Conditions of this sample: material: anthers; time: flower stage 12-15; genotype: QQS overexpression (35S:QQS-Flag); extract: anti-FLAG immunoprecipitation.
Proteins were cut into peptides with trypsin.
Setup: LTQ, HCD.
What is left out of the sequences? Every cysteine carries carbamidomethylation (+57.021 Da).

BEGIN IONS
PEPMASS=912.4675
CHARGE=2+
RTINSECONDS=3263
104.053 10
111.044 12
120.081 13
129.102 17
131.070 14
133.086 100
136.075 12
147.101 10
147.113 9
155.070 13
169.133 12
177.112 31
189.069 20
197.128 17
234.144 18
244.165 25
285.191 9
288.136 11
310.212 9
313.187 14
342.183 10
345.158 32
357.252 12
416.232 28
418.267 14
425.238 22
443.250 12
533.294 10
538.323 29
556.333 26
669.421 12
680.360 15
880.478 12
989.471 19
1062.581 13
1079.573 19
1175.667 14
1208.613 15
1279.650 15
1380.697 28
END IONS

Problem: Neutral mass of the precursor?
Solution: 1822.920 Da, found by subtracting 1.00728 from the m/z and multiplying the difference by 2.

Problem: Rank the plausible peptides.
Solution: {"MGVGVTAEAQSIFDALSK": "almost certain, 99%"}

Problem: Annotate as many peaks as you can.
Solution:
- 345.158: b4
- 1380.697: y13
- 189.069: b2
- 1079.573: y10
- 234.144: y2
- 129.102: y1-H2O
- 680.360: y6
- 1208.613: y11
- 1279.650: y12
- 313.187: int GVGV
- 418.267: y4
- 120.081: F immonium
- 880.478: y8
- 288.136: b3
- 533.294: y5
- 104.053: M immonium
- 147.113: y1

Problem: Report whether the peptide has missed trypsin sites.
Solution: Count: 0.

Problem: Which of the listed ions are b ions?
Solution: b2, b3 and b4.

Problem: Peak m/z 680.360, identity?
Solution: The peak at m/z 680.360 belongs to y6, i.e. the last 6 residues (FDALSK), charge 1+.

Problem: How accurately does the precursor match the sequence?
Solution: We calculate m/z 912.4640, so the error is +3.8 ppm.